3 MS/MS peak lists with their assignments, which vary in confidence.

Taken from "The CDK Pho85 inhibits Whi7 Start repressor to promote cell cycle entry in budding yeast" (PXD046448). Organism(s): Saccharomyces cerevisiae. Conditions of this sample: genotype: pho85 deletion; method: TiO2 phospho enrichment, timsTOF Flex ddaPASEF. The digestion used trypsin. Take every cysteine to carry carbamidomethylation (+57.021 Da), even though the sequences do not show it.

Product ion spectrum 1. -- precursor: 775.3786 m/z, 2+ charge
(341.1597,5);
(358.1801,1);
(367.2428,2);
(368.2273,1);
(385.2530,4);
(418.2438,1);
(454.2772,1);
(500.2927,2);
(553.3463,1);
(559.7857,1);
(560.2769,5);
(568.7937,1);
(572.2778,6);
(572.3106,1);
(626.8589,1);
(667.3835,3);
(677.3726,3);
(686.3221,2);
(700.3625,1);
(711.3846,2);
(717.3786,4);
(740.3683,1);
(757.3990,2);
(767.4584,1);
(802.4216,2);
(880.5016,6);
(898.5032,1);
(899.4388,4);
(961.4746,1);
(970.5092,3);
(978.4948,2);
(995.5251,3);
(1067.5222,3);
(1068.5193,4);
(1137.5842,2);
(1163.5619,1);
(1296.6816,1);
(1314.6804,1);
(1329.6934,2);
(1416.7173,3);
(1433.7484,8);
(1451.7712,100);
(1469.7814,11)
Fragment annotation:
y3: 385.25
y8: 978.49
b3: 358.18
b5: 572.28
b6: 686.32
b8: 899.44
y3-H2O: 367.24
y3-NH3: 368.23
y4-H3PO4: 454.28
y5-H3PO4: 553.35
y6-H3PO4: 667.38
y8-H3PO4: 880.50
y9-H3PO4: 995.53
b3-NH3: 341.16
b10-H3PO4: 1067.52
Candidates, best first: {"SNRVDNVNVS(ph)PLR": "99%"}
Molecular formula: C60H105N22O24P
Precursor error: +1.1 ppm
Intensity explained: 20%
Backbone bonds with an ion: 5 of 12
Organism: Saccharomyces cerevisiae
Observed mass: 1548.743 Da

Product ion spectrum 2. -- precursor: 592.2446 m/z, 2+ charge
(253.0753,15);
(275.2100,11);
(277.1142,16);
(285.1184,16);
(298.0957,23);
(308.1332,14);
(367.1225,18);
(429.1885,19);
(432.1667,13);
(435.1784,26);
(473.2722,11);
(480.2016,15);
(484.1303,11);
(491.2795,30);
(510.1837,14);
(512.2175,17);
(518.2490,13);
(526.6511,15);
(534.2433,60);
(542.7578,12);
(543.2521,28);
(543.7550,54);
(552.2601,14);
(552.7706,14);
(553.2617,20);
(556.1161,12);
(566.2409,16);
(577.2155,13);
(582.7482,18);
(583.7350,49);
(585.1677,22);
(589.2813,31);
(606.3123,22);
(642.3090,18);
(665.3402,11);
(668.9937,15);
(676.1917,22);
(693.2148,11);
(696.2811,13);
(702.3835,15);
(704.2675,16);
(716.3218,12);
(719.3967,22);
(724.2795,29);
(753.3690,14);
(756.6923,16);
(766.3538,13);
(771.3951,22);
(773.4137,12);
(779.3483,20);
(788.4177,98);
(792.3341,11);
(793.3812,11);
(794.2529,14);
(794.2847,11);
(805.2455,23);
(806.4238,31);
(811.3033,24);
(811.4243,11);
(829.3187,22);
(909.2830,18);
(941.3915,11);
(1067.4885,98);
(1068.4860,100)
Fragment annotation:
y2: 275.21
y4: 491.28
y5: 606.31
y6: 719.40
b2: 298.10
b5: 693.21
b7: 909.28
y4-H2O: 473.27
y5-NH3: 589.28
y7-H3PO4: 788.42
y7-NH3++: 435.18
b3-H3PO4: 367.12
b4-H3PO4: 480.20
b6-H3PO4: 724.28
b7-H3PO4: 811.30
b8-H2O++: 510.18
prec-H3PO4++: 543.25
prec-NH3++: 583.74
Candidates, best first: {"CHS(ph)LDESKK": "95%"}
Molecular formula: C44H75N14O20PS
Precursor error: +0.5 ppm
Intensity explained: 33%
Backbone bonds with an ion: 5 of 8
Organism: Saccharomyces cerevisiae
Observed mass: 1182.475 Da

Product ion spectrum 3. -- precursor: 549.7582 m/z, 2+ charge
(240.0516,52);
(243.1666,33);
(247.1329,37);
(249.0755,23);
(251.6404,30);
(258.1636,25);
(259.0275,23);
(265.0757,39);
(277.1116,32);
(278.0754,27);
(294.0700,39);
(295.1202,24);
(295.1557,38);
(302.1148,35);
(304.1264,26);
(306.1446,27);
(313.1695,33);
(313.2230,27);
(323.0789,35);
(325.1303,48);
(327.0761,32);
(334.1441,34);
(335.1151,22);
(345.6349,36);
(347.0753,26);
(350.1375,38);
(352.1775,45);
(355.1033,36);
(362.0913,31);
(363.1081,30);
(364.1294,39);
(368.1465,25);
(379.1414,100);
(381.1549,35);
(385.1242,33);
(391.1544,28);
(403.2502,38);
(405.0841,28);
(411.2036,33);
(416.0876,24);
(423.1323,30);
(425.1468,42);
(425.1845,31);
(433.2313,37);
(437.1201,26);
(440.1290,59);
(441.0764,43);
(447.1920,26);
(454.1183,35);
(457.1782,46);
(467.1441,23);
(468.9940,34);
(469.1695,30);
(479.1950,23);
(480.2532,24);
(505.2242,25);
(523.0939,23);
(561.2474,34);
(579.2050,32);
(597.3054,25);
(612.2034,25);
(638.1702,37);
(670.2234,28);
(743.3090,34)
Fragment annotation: no assignments
Candidates, best first: no peptide assigned
Observed mass: 1097.502 Da